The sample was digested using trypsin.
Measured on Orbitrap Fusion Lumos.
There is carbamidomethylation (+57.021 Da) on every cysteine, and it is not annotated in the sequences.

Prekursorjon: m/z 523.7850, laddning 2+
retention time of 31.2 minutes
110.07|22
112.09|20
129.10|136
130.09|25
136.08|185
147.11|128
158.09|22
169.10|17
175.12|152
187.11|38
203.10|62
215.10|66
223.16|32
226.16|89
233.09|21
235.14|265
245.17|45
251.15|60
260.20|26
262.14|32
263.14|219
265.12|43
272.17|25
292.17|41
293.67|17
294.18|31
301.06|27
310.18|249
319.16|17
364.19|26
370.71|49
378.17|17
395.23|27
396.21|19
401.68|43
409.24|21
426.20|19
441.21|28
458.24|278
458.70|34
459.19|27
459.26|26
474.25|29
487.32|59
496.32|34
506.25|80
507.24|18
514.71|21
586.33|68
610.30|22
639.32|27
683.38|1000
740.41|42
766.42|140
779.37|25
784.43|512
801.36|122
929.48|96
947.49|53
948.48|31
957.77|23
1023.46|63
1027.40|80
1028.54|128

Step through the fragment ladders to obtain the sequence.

The precursor sits at m/z 523.7850 with charge 2+, so the neutral mass is 1045.555 Da.

y-ion series, C-terminus onward, starting at 19.018 (water plus a proton):
y1 175.12: +156.10 = R
y 458.24: +283.12 = a gap that fits P + W (order open)
y 586.33: +128.09 = K
y 683.38: +97.05 = P
y 784.43: +101.05 = T
y 947.49: +163.06 = Y
Mass difference, last y ion to MH+: 99.07 = V

b series, read from the N-terminus, starting from a proton (1.007):
b2 263.14: +262.13 = a gap that fits V + Y (order open)
b3 364.19: +101.05 = T

These steps get as far as VYTPK(283.12 Da)R, leaving the gaps open.

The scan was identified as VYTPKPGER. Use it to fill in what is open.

- PGE: calculated 283.117, observed 283.12
Calculated mass 1045.556 Da; observed 1045.555 Da.

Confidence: 99%
Annotation: y1 = 175.12, y4 = 458.24, y5 = 586.33, y5(2+) = 293.67, y6 = 683.38, y7 = 784.43, y8 = 947.49, y8(2+) = 474.25, b2 = 263.14, b3 = 364.19, y1-17 = 158.09, y4-17 = 441.21, y7-18 = 766.42, y8-18 = 929.48, a2 = 235.14, int PK = 226.16, int YT = 265.12, imm. R-17 = 112.09, imm. Y = 136.08